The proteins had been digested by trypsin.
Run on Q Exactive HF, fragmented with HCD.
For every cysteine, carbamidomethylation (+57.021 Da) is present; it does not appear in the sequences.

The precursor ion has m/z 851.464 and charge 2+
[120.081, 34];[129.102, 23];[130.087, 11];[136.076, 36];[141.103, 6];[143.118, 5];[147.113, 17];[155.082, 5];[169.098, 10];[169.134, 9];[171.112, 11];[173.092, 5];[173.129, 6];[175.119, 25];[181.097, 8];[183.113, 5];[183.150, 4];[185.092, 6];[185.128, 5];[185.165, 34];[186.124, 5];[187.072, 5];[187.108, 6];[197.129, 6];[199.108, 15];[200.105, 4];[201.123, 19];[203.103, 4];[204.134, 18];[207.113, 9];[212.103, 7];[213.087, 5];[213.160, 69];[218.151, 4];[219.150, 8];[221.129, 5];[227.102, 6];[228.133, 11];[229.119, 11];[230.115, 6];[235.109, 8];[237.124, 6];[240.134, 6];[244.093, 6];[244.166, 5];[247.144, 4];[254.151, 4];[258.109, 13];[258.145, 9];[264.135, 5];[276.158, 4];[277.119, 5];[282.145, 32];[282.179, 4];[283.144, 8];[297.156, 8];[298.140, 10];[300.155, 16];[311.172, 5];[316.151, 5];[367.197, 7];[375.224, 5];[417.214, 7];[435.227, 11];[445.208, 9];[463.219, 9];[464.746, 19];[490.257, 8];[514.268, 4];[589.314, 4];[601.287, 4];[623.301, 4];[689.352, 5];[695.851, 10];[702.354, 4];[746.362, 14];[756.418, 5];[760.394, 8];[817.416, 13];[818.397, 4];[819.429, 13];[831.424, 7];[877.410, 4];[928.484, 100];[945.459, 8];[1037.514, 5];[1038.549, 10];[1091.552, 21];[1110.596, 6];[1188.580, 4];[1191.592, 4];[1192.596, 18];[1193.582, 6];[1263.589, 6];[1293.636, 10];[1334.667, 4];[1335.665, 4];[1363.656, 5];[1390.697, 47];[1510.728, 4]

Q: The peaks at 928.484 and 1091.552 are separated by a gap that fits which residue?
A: The gap is 163.068, which matches tyrosine (Y), residue mass 163.063.

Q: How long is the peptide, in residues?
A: The peptide is 16 residues long.

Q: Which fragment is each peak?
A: y1 = 175.119, y4 = 490.257, y7 = 760.394, y8 = 831.424, y9 = 928.484, y9^2+ = 464.746, y10 = 1091.552, y11 = 1192.596, y12 = 1293.636, y13 = 1390.697, y13^2+ = 695.851, b2 = 213.160, a2 = 185.165, int. PTT-18 = 282.145, int. TVD-18 = 298.140, int. PTT = 300.155, int. TVD = 316.151, int. PTTY = 463.219, immonium Y = 136.076

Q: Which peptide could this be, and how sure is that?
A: LVVPTTYPAGNVTVDR
ID confidence: 99%